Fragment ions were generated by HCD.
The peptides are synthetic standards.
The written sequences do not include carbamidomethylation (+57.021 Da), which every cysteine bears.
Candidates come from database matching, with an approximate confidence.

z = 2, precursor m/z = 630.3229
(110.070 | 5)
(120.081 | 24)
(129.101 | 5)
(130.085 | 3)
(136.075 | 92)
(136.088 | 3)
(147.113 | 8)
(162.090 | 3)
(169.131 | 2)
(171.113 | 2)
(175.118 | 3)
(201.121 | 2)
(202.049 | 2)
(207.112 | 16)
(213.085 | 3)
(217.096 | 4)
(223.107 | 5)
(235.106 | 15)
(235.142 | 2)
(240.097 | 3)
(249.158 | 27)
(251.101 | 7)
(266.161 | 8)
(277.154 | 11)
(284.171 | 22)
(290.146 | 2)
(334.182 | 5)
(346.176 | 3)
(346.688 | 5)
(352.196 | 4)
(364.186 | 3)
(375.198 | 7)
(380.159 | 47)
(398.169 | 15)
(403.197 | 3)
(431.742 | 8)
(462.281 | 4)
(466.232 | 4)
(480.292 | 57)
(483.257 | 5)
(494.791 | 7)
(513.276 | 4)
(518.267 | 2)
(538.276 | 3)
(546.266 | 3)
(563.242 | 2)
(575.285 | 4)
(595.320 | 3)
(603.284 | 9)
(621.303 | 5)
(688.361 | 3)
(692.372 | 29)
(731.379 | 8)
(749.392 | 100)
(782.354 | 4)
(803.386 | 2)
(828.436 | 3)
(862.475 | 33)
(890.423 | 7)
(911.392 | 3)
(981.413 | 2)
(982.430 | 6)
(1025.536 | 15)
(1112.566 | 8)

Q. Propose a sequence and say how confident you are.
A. {"FSYLGPDPVHK": "99%"}

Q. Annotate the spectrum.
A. 147.113 = y1 | 284.171 = y2 | 480.292 = y4 | 595.320 = y5 | 692.372 = y6 | 346.688 = y6 2+ | 749.392 = y7 | 375.198 = y7 2+ | 862.475 = y8 | 431.742 = y8 2+ | 1025.536 = y9 | 513.276 = y9 2+ | 1112.566 = y10 | 235.106 = b2 | 398.169 = b3 | 129.101 = y1-H2O | 130.085 = y1-NH3 | 266.161 = y2-H2O | 462.281 = y4-H2O | 731.379 = y7-H2O | 217.096 = b2-H2O | 380.159 = b3-H2O | 207.112 = a2 | 171.113 = int. LG | 213.085 = int. PD | 223.107 = int. SY-CO | 249.158 = int. YL-CO | 251.101 = int. SY | 277.154 = int. YL | 346.176 = int. SYL-H2O | 364.186 = int. SYL | 546.266 = int. PDPVH | 110.070 = immonium H | 120.081 = immonium F | 136.075 = immonium Y

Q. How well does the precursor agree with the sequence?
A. By calculation the m/z is 630.3246, which means an error of -2.7 ppm.